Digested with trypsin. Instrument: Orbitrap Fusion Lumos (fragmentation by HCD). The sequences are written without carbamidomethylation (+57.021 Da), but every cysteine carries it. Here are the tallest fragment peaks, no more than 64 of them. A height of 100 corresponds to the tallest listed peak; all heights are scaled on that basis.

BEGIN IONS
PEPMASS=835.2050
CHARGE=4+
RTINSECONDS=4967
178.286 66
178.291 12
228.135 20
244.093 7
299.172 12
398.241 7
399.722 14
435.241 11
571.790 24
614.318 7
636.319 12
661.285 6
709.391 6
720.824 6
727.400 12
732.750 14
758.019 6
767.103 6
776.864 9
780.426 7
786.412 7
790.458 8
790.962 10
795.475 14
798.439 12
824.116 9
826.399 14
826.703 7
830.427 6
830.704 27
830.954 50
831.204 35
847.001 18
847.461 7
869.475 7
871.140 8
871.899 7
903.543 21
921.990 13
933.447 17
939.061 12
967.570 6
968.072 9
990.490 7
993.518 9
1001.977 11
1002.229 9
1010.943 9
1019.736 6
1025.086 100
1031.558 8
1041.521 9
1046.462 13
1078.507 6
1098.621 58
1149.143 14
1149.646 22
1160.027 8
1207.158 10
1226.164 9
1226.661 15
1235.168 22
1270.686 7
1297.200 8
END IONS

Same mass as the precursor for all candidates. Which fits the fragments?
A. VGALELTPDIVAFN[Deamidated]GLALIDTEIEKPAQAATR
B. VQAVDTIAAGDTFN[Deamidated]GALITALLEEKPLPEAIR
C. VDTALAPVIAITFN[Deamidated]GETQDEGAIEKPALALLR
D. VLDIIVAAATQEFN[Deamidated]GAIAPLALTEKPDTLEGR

Option B, VQAVDTIAAGDTFN[Deamidated]GALITALLEEKPLPEAIR.

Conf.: 98%
Annotated peaks:
y7 795.475
y14^2 790.458
y15^2 847.001
y16^2 903.543
y17^2 939.061
y18^2 967.570
y19^2 1025.086
y20^2 1098.621
y20^3 732.750
y21^2 1149.143
y23^2 1235.168
y24^2 1270.686
y24^3 847.461
y25^3 871.140
b2 228.135
b3 299.172
b4 398.241
b6 614.318
b7 727.400
b8 798.439
b9 869.475
b11 1041.521
y23-H2O^2 1226.164
y23-NH3^2 1226.661
y25-H2O^2 1297.200
b7-H2O 709.391
b8-H2O 780.426
parent-H2O^4 830.704
parent-NH3^4 830.954
int. AGD 244.093
y14^2 M+1 790.962
parent-NH3^4 M+1 831.204
y18^2 M+1 968.072
y21^2 M+1 1149.646